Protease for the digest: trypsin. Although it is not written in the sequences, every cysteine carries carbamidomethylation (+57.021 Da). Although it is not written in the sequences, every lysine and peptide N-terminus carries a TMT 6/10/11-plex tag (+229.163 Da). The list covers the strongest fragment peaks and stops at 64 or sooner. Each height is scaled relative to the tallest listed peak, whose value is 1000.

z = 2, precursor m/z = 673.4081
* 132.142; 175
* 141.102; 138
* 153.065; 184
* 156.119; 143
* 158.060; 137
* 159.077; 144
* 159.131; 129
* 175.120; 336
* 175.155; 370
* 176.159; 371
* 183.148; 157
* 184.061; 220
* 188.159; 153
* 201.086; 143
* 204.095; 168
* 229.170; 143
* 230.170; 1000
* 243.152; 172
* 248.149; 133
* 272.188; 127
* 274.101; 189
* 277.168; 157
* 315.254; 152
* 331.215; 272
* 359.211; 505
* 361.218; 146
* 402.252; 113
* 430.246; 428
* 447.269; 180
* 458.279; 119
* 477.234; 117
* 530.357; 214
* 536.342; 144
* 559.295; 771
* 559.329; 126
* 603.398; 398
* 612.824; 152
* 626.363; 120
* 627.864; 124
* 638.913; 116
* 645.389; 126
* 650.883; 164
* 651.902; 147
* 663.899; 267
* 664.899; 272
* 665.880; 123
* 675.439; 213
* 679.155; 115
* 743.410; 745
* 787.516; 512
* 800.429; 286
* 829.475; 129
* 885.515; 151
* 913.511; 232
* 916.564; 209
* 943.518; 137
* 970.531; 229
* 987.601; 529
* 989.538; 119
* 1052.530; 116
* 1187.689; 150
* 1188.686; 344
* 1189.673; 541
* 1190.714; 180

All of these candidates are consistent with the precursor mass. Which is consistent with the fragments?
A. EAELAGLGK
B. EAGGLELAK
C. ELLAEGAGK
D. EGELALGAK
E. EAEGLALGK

It's A: EAELAGLGK.

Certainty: near certain
Assignments:
230.170: intact tag
331.215: a1
359.211: b1
402.252: a2
430.246: b2
559.295: b3
603.398: y4
664.899: precursor-NH3^2
743.410: b5
787.516: y6
800.429: b6
885.515: a7
913.511: b7
916.564: y7
970.531: b8
987.601: y8